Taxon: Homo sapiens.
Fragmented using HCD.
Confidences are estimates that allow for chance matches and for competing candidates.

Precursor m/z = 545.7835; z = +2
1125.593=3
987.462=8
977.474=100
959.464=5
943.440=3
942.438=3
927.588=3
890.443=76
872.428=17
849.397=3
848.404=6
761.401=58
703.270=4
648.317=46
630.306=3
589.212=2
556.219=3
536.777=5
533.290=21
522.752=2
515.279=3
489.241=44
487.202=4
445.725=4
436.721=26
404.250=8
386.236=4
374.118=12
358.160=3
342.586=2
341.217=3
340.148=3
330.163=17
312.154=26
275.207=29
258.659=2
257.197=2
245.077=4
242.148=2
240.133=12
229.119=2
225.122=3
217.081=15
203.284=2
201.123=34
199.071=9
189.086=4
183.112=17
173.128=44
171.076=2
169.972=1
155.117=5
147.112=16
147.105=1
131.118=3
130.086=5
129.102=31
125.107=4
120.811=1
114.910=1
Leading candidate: LSELDEEKK
Conf.: almost certain, 99%
Modified residues: none | Formula: C46H79N11O19 | Matched intensity: 89% | Species: Homo sapiens | Measured neutral mass: 1089.552 Da
Marked peaks: y1-H2O (129.102), y1-NH3 (130.086), y1 (147.112), a2 (173.128), b2-H2O (183.112), int(SE-CO) (189.086), int(SE-H2O) (199.071), b2 (201.123), int(SE) (217.081), int(LD) (229.119), int(DE) (245.077), y2-H2O (257.197), y2 (275.207), b3-H2O (312.154), b3 (330.163), int(ELD-H2O) (340.148), int(ELD) (358.160), int(DEE) (374.118), y3-H2O (386.236), y3 (404.250), y7-H2O++ (436.721), y7++ (445.725), int(ELDE) (487.202), y8++ (489.241), y4-H2O (515.279), y4 (533.290), prec-H2O++ (536.777), y5-H2O (630.306), y5 (648.317), y6 (761.401), y7-H2O (872.428), y7 (890.443), y8-H2O (959.464), y8 (977.474)